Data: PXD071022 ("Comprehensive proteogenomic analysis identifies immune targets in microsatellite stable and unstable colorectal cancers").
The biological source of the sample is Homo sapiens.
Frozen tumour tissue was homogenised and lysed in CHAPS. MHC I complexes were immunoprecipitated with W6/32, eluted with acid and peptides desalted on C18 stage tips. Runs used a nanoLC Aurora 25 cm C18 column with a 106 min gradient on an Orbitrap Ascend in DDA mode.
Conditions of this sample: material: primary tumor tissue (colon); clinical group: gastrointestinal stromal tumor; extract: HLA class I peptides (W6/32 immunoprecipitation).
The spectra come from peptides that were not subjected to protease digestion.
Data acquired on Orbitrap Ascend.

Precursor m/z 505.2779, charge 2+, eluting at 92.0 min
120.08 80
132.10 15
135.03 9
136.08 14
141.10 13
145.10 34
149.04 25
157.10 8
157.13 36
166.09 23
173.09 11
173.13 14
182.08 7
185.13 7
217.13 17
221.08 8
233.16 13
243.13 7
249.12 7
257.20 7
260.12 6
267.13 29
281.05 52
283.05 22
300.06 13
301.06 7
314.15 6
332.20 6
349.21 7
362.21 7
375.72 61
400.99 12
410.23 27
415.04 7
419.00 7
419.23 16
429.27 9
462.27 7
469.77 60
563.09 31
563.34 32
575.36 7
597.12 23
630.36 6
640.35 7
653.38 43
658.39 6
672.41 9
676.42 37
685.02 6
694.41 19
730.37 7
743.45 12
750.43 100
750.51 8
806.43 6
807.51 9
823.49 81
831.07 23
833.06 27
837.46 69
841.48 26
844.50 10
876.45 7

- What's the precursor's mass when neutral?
  (m/z − 1.00728) × 2 = 1008.541 Da.

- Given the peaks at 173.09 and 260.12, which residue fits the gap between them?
  The residue mass of serine (S) is 87.03, which matches the gap of 87.03.

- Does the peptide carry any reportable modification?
  None to report.

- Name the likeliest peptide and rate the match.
  TASPFFRAL
Match confidence: very high, 99%
Also possible: none in contention

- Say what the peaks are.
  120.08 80 Imm-F
132.10 15 y1
135.03 9 unknown
136.08 14 unknown
141.10 13 unknown
145.10 34 a2
149.04 25 unknown
157.10 8 unknown
157.13 36 unknown
166.09 23 unknown
173.09 11 b2
173.13 14 unknown
182.08 7 unknown
185.13 7 y2-H2O
217.13 17 unknown
221.08 8 unknown
233.16 13 unknown
243.13 7 unknown
249.12 7 unknown
257.20 7 unknown
260.12 6 b3
267.13 29 unknown
281.05 52 unknown
283.05 22 unknown
300.06 13 unknown
301.06 7 unknown
314.15 6 unknown
332.20 6 unknown
349.21 7 unknown
362.21 7 unknown
375.72 61 y6^2
400.99 12 unknown
410.23 27 y7-H2O^2
415.04 7 unknown
419.00 7 unknown
419.23 16 y7^2
429.27 9 unknown
462.27 7 unknown
469.77 60 unknown
563.09 31 unknown
563.34 32 unknown
575.36 7 unknown
597.12 23 unknown
630.36 6 unknown
640.35 7 unknown
653.38 43 y5
658.39 6 unknown
672.41 9 unknown
676.42 37 unknown
685.02 6 unknown
694.41 19 unknown
730.37 7 unknown
743.45 12 unknown
750.43 100 y6
750.51 8 unknown
806.43 6 unknown
807.51 9 unknown
823.49 81 unknown
831.07 23 unknown
833.06 27 unknown
837.46 69 y7
841.48 26 unknown
844.50 10 unknown
876.45 7 unknown
Another precursor seems to contribute: APFSKVITF, charge 2, m/z 505.29; its peaks: y1 166.09; y2 267.13; b6 630.36; y6 694.41; b7 743.45; y7 841.48; b8 844.50